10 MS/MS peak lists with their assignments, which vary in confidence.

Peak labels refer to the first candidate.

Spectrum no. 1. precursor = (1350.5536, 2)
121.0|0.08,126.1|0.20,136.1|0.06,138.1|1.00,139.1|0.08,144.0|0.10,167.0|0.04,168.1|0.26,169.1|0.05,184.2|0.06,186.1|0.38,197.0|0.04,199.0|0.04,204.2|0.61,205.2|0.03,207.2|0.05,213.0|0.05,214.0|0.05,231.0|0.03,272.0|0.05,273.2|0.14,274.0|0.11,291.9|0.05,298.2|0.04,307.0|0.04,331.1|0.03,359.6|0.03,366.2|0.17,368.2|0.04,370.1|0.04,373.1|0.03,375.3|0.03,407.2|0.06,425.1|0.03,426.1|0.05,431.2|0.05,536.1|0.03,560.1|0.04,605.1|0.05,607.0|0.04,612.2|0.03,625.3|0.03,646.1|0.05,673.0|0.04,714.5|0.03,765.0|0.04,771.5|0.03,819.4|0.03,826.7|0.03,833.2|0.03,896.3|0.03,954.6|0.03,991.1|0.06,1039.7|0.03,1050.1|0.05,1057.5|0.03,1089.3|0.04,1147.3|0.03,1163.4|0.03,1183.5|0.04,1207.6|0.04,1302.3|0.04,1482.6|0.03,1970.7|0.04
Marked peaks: no assignments
What it could be: unidentified

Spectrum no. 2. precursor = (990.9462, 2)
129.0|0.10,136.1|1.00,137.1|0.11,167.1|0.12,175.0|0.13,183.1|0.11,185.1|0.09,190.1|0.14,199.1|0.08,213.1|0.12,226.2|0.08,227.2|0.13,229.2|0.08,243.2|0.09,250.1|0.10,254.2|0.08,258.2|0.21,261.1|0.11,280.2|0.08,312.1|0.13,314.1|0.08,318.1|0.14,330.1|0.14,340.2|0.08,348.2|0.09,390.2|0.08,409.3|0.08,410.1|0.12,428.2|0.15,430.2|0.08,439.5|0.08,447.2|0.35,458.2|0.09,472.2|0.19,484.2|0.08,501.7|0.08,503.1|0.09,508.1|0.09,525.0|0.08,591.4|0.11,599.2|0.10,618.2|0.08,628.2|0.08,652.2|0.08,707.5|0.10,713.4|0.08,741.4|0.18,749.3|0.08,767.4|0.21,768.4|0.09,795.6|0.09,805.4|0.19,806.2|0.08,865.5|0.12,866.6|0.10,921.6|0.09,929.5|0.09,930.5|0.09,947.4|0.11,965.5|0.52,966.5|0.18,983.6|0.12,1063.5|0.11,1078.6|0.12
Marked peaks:
175.0  y1
472.2  y4
865.5  y7
1063.5  y9
190.1  b1
318.1  b2
447.2  b3
805.4  b6
258.2  y2-H2O
767.4  y7-H3PO4
965.5  y9-H3PO4
1078.6  y10-H3PO4
430.2  b3-NH3
806.2  b6 M+1
What it could be:
1) [Acetyl]-M[Oxidation]QEMNLLPTPES[Phospho]PVTR (confidence 85%)
2) [Acetyl]-M[Oxidation]QEMNLLPT[Phospho]PESPVTR (confidence 10%)
3) [Acetyl]-M[Oxidation]QEMNLLPTPESPVT[Phospho]R (confidence 5%)
Localization is not certain.

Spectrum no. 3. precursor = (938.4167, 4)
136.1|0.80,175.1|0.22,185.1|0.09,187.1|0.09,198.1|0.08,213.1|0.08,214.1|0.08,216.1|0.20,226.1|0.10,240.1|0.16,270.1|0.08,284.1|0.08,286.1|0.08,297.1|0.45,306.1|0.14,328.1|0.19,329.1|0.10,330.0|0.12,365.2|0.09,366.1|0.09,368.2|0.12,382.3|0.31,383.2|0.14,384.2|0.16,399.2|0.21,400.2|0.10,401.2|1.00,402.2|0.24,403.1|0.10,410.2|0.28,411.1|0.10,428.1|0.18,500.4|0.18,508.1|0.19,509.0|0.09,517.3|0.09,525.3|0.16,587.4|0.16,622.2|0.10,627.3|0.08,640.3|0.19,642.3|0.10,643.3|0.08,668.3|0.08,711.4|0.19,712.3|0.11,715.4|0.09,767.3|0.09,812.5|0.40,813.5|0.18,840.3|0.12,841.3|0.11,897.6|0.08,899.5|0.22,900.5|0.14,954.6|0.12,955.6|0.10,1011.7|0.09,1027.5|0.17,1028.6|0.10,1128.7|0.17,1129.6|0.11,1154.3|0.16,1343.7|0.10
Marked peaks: no assignments
What it could be: not identified

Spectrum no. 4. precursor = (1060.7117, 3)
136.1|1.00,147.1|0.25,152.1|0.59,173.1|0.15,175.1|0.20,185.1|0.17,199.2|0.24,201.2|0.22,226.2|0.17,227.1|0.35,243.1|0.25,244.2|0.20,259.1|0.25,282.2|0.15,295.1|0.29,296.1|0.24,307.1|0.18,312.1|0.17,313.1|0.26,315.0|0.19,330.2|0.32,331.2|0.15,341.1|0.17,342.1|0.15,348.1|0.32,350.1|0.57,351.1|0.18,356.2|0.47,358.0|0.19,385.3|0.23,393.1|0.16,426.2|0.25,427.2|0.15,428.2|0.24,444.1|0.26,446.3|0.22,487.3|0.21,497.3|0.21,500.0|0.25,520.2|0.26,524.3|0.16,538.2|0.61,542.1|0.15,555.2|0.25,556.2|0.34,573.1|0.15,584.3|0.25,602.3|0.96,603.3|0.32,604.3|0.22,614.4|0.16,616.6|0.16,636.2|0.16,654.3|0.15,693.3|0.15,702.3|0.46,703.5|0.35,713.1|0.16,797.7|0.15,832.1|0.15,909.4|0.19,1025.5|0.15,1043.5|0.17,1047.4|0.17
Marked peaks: no assignments
What it could be: no reliable match

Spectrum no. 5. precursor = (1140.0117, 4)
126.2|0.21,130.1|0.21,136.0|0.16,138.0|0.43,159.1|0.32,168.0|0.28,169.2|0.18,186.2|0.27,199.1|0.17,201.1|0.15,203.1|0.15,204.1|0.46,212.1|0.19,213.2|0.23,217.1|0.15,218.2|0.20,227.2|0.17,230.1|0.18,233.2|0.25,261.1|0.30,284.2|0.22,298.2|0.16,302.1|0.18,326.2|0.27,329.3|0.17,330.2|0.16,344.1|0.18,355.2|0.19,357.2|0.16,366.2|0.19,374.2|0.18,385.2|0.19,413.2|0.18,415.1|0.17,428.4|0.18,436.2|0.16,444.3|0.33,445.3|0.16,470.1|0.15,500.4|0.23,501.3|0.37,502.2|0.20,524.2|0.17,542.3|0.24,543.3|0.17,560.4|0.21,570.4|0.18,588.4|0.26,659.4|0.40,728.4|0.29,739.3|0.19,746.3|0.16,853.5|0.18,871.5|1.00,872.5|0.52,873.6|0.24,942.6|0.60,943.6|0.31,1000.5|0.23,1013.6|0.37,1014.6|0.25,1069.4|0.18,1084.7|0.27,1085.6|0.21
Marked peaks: no assignments
What it could be: unknown

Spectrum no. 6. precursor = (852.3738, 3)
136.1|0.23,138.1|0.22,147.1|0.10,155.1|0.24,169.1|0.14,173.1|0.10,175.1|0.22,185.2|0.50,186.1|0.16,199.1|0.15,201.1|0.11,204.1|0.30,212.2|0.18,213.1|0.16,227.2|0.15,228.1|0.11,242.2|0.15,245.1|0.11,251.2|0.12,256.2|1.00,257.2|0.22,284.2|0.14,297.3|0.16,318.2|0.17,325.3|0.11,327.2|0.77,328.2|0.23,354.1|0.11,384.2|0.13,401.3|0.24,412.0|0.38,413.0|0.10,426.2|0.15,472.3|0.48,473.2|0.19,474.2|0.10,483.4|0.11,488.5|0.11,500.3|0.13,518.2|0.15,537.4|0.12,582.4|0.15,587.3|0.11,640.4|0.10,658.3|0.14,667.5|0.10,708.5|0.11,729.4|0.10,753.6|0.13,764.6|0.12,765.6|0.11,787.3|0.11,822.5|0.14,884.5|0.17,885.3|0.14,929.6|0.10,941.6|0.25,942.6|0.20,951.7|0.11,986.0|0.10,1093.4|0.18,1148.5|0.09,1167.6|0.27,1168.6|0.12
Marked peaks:
175.1  y1
401.3  y3
201.1  y3++
472.3  y4
587.3  y5
658.3  y6
787.3  y7
884.5  y8
941.6  y9
1167.6  y11
185.2  b2
256.2  b3
327.2  b4
426.2  b5
483.4  b6
384.2  y3-NH3
640.4  y6-H2O
473.2  y4 M+1
1168.6  y11 M+1
What it could be:
1) [Acetyl]-AAAAVGPGLGSGPGDS[Phospho]PEGPEADAPER at M+1 (confidence 95%)

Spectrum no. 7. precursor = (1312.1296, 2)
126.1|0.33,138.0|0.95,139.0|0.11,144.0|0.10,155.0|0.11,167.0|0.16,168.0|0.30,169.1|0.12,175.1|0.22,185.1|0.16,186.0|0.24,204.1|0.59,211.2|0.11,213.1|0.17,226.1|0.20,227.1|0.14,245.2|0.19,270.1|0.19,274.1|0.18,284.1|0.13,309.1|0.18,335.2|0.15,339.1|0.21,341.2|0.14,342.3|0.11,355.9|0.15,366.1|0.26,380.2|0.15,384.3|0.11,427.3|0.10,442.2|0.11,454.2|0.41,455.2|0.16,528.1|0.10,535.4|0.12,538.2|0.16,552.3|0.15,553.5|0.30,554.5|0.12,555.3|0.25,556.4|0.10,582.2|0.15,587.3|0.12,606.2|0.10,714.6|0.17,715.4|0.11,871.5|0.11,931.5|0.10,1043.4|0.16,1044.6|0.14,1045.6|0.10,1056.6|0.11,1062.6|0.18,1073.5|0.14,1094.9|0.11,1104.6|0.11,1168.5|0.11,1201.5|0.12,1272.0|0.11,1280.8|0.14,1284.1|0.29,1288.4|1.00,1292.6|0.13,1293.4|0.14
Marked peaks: no assignments
What it could be: no confident match

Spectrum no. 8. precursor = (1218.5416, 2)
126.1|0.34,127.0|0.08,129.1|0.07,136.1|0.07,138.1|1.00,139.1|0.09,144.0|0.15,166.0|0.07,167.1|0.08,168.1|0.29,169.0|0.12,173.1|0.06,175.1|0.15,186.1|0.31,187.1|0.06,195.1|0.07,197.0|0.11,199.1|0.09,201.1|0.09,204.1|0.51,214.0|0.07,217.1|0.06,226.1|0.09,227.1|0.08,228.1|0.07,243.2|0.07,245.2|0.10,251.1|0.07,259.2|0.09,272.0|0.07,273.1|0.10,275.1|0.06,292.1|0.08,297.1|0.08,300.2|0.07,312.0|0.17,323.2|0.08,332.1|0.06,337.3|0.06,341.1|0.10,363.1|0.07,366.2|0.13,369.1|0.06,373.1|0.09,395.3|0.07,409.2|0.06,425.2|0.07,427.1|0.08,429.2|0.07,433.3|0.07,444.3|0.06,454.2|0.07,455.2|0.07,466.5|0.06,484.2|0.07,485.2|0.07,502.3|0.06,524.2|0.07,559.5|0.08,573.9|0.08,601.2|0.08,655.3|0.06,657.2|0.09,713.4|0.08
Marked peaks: no assignments
What it could be: not identified

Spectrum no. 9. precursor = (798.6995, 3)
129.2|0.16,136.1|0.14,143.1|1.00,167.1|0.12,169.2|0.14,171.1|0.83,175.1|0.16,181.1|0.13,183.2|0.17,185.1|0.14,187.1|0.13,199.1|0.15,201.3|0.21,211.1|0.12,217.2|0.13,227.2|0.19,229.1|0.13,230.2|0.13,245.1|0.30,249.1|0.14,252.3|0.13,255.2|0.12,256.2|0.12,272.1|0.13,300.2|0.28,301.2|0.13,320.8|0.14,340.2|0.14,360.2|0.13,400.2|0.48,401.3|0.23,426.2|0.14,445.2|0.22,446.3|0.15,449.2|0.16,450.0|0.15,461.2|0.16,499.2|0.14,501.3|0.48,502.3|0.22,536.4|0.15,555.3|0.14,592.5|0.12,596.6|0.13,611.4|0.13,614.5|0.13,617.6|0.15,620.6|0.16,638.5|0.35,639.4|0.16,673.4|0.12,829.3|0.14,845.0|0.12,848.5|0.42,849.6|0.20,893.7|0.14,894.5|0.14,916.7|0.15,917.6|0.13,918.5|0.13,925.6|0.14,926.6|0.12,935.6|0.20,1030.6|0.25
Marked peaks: no assignments
What it could be: no confident match

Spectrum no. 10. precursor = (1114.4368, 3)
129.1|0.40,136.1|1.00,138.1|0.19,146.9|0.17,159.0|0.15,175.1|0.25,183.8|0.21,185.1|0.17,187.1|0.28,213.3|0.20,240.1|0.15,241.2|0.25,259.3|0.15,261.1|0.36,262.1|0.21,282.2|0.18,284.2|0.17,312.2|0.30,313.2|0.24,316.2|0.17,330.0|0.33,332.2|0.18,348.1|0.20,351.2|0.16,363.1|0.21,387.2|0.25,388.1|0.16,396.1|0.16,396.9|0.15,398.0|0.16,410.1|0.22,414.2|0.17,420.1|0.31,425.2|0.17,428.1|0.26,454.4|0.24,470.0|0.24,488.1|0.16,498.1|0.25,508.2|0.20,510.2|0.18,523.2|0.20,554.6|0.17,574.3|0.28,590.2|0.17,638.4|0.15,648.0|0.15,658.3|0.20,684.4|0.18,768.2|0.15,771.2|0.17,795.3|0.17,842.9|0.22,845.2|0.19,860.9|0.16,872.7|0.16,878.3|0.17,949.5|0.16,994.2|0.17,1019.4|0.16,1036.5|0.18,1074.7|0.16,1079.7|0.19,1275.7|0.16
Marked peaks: no assignments
What it could be: not identified

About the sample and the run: The sample was prepared from Mus musculus. Acquisition instrument: Orbitrap Fusion Lumos. Expect fragment mass errors of up to 0.5 m/z.